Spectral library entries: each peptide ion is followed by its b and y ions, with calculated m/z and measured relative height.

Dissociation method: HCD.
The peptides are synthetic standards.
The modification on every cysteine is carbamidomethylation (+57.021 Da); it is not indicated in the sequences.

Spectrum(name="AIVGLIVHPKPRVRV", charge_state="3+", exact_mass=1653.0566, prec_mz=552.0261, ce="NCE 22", mz_array=np.array([735.475,685.941,544.346,600.888,185.128,657.430,494.812,284.197,454.302,341.218,426.282,567.386,118.086,803.514,666.455]), intensity_array=np.array([100,87,38,37,35,18,15,10,10,9,8,5,3,3,2]), ann=["y13 2+","y12 2+","y9 2+","y10 2+","b2","y11 2+","y8 2+","b3","b5","b4","y7 2+","b6","y1","b8","b7"])

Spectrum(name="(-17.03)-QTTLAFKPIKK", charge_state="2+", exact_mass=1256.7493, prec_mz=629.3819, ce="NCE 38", mz_array=np.array([485.345,427.219,147.113,275.208,498.256,831.545,760.508,613.440,314.135,870.472,388.292,944.629,213.087,472.818,645.324]), intensity_array=np.array([100,82,63,59,45,41,28,23,17,10,8,6,4,3,3]), ann=["y4","b4","y1","y2","b5","y7","y6","y5","b3","b8","y3","y8","b2","y8 2+","b6"])

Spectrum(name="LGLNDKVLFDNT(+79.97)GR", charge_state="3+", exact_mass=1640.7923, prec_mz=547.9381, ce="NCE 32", mz_array=np.array([764.861,789.293,740.430,902.377,642.224,232.140,171.113,679.809,1001.445,527.197,175.119,641.362,853.514,622.787,565.274,736.351,513.267,395.150,284.197,1129.540]), intensity_array=np.array([100,85,74,73,71,59,43,33,32,29,26,21,21,17,16,16,11,9,7,7]), ann=["y13 2+","y6","b7","y7","y5","y2","b2","y11 2+","y8","y4","y1","b6","b8","y10 2+","y9 2+","y12 2+","b5","y6 2+","b3","y9"])

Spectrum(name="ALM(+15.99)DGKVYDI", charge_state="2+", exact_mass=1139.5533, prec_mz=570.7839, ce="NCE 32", mz_array=np.array([185.128,956.439,247.129,809.404,132.102,694.377,731.376,1009.466,332.164,478.723,535.265,894.439,410.192,632.307,637.356,504.212,505.237,509.261,1069.523]), intensity_array=np.array([100,100,89,86,74,53,38,35,31,27,22,18,14,13,10,9,5,5,4]), ann=["b2","y8","y2","y7","y1","y6","b7","b9","b3","y8 2+","y9 2+","b8","y3","b6","y5","b5","b9 2+","y4","y9"])

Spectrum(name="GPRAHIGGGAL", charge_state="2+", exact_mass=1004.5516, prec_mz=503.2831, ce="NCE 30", mz_array=np.array([402.217,437.736,519.279,632.363,373.706,374.203,316.685,345.196,132.102,203.139,803.427,487.287,689.384,260.143,874.464,311.183,317.182,746.406,382.220,624.346]), intensity_array=np.array([100,79,38,21,15,11,9,9,7,7,7,6,6,5,5,3,3,3,2,2]), ann=["b9 2+","b10 2+","b5","b6","b8 2+","y5","b6 2+","b7 2+","y1","y2","b9","y6","b7","b5 2+","b10","b3","y4","b8","b4","y7"])

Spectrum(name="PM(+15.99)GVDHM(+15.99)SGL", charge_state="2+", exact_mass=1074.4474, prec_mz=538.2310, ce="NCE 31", mz_array=np.array([327.139,400.657,245.095,831.367,653.271,444.173,516.212,472.684,978.402,423.191,560.250,132.102,276.155,189.123,675.277,302.117,489.705]), intensity_array=np.array([100,80,63,59,40,33,33,31,28,19,19,15,14,12,12,11,6]), ann=["b6 2+","b7 2+","b2","y8","b6","b8 2+","b5","b9 2+","y9","y4","y5","y1","y3","y2","y6","b3","y9 2+"])

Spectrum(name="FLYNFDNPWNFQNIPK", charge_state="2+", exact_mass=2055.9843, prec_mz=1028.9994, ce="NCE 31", mz_array=np.array([244.166,1143.595,261.160,746.420,860.462,1257.637,1372.664,471.293,599.351,147.113,357.250,424.223,538.266,685.334,1046.542,572.301,1519.733,800.361,914.404,1633.776]), intensity_array=np.array([100,50,38,15,15,14,13,10,10,9,8,8,8,7,7,5,5,4,3,1]), ann=["y2","y9","b2","y6","y7","y10","y11","y4","y5","y1","y3","b3","b4","b5","y8","y9 2+","y12","b6","b7","y13"])

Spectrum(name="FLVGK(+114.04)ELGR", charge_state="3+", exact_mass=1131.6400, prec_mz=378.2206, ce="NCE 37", mz_array=np.array([474.267,345.224,773.426,716.405,232.140,659.388,330.197,175.119,261.160,358.706,872.495]), intensity_array=np.array([100,66,63,58,41,33,26,25,22,10,6]), ann=["y4","y3","y6","y5","y2","b5","b5 2+","y1","b2","y5 2+","y7"])

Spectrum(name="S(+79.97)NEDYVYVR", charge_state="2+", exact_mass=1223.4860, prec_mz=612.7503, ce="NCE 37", mz_array=np.array([437.251,699.382,814.409,536.319,175.119,943.452,274.187,1057.495,282.049]), intensity_array=np.array([100,96,89,83,57,25,24,4,3]), ann=["y3","y5","y6","y4","y1","y7","y2","y8","b2"])

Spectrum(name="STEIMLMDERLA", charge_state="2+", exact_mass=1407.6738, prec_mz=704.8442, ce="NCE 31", mz_array=np.array([978.475,847.434,318.130,734.350,603.310,488.283,431.214,1091.559,189.087,562.254,1220.601,359.240,675.338,546.283]), intensity_array=np.array([100,87,77,76,47,45,37,32,22,15,11,10,4,3]), ann=["y8","y7","b3","y6","y5","y4","b4","y9","b2","b5","y10","y3","b6","y9 2+"])

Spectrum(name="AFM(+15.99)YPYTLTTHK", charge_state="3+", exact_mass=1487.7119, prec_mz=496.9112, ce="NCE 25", mz_array=np.array([635.810,960.515,562.293,486.267,480.761,700.399,599.351,219.113,626.264,366.148,529.212,789.328,709.345,863.462,350.703,385.219,300.179,284.172,890.375,1123.578,147.113,243.637,432.235]), intensity_array=np.array([100,78,76,52,50,49,43,40,25,21,19,14,13,12,11,11,10,8,8,5,4,4,3]), ann=["y10 2+","y8","y9 2+","y4","y8 2+","y6","y5","b2","b5","b3","b4","b6","y11 2+","y7","y6 2+","y3","y5 2+","y2","b7","y9","y1","y4 2+","y7 2+"])